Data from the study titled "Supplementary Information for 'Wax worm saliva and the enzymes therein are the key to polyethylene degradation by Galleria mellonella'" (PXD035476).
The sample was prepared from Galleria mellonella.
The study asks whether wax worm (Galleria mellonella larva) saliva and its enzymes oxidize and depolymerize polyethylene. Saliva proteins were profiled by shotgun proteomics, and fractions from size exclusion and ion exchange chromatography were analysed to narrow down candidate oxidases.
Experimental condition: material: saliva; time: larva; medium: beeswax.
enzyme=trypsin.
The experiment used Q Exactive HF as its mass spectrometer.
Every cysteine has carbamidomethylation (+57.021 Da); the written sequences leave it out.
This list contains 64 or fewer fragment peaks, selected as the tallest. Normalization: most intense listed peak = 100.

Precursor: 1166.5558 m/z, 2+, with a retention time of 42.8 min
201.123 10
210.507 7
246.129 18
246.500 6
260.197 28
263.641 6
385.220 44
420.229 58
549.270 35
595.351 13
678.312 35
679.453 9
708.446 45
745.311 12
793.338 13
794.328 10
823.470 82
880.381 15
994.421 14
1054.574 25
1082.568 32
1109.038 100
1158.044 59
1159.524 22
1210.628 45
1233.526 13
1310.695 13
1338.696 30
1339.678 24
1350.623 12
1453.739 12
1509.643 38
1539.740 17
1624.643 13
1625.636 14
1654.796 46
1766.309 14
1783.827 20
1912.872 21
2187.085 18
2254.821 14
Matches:
1) DIRPILDCVQQNSDEECLK 99%
Molecular formula: C95H158N28O36S2; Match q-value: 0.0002; Measured neutral mass: 2331.097 Da; Order not shown by the fragments: I2-R3, P4-I5, C8-V9, L18-K19
Marked peaks: 1109.038 y18 2+ | 823.470 b7 | 1158.044 precursor-NH3 2+ | 420.229 y3 | 1654.796 b14 | 1210.628 b10 | 708.446 b6 | 385.220 b3 | 1509.643 y12 | 549.270 y4 | 678.312 y5 | 1082.568 b9 | 1338.696 b11 | 260.197 y2 | 1054.574 a9 | 1912.872 b16 | 1783.827 b15 | 1539.740 b13 | 880.381 y7 | 994.421 y8 | 1625.636 y13 isotope | 595.351 b5 | 1624.643 y13 | 1233.526 y10-NH3 | 793.338 y6 | 1310.695 a11 | 201.123 a2